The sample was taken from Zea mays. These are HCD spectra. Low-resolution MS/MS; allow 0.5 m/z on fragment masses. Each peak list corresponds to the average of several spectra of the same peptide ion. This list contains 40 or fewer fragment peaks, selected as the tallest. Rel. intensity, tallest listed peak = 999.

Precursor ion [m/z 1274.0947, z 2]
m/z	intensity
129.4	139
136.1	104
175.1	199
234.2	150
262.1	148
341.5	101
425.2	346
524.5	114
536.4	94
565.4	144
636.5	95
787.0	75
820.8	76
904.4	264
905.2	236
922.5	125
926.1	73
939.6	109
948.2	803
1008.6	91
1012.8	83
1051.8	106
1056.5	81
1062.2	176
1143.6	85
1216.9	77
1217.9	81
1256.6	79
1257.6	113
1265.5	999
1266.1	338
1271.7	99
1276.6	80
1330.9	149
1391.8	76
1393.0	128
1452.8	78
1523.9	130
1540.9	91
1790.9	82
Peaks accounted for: 175.1 (y1 +R); 565.4 (y4 +AYR); 922.5 (y7 +EVE); 1540.9 (y13); 820.8 (y14 2+ +V); 948.2 (y17 2+ +SPA); 1012.8 (y18 2+ +E); 1062.2 (y19 2+ +V); 1143.6 (y20 2+ +Y); 1216.9 (y21 2+ +F); 262.1 (b2 +NF); 425.2 (b3 +Y); 524.5 (b4 +V); 1452.8 (y12-NH3); 1790.9 (y16-NH3); 234.2 (a2); 904.4 (y7-H2O or y16 2+); 1265.5 (p-H2O 2+); 136.1 (Y immonium)
Top candidate: NFYVESPAVAGMTEEEVEAYRR, probability 99%
Mods: none | Chemical formula: C111H167N29O38S | Monoisotopic mass: 2546.1748 Da | Matched intensity: 63% | Bond coverage: 10 of 21 | Residues the ladder does not order: S6-A8, A10-E15, E16-E18, A19-R21